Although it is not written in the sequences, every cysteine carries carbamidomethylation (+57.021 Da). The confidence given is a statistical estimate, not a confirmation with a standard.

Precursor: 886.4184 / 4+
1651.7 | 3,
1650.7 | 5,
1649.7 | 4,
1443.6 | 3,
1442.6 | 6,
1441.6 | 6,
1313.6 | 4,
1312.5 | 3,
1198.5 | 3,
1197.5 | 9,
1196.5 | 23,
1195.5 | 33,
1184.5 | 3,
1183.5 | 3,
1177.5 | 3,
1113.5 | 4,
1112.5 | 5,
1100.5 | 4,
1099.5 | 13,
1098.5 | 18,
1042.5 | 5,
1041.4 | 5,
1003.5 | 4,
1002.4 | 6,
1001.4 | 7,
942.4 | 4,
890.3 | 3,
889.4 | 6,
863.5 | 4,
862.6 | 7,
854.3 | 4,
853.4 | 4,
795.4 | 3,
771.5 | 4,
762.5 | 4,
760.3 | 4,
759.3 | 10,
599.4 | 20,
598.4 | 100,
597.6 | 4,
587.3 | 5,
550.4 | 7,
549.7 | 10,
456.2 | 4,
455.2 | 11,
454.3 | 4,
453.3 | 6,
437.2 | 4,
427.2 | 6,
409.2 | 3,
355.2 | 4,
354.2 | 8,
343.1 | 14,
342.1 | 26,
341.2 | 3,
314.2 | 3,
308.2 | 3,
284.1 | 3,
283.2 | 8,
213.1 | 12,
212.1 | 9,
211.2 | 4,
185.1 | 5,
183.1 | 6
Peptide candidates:
- LGLGIDEDEVAAEEPNAAVPDEIPPLEGDEDASR(+10.01) | confident, 99%
PTMs: a heavy SILAC label on R34 | Molecular formula: C143[13C]6H234N34[15N]4O61 | Error: -0.4 ppm | Matched intensity: 57% | Backbone bonds with an ion: 15 of 33 | Taxon: Homo sapiens | Order taken from the database: L1-G4, I5-E9, P15-V19, P20-I23, L26-E27, G28-D29, E30-D31, A32-S33
Annotated peaks:
- 185.1: y1
- 341.2: b4
- 343.1: y3
- 549.7: y10++
- 587.3: y5
- 598.4: y11++
- 759.3: y7
- 760.3: y7 13C
- 795.4: b8-H2O
- 853.4: b17-H2O++
- 942.4: b9
- 1001.4: y9
- 1041.4: b10
- 1098.5: y10
- 1099.5: y10 13C
- 1112.5: b11
- 1113.5: b11 13C
- 1177.5: y11-H2O
- 1183.5: b12
- 1184.5: b12 13C
- 1195.5: y11
- 1196.5: y11 13C
- 1312.5: b13
- 1441.6: b14
- 1442.6: b14 13C
- 1649.7: y15
- 1650.7: y15 13C

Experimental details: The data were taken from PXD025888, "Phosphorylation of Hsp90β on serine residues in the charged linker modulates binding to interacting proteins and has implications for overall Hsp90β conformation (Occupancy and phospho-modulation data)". The sample is from Homo sapiens. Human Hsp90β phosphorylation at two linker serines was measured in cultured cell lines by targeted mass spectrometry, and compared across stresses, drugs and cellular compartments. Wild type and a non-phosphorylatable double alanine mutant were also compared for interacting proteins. Measurements were performed with Orbitrap Fusion as the instrument. Expect fragment mass errors of up to 0.5 m/z.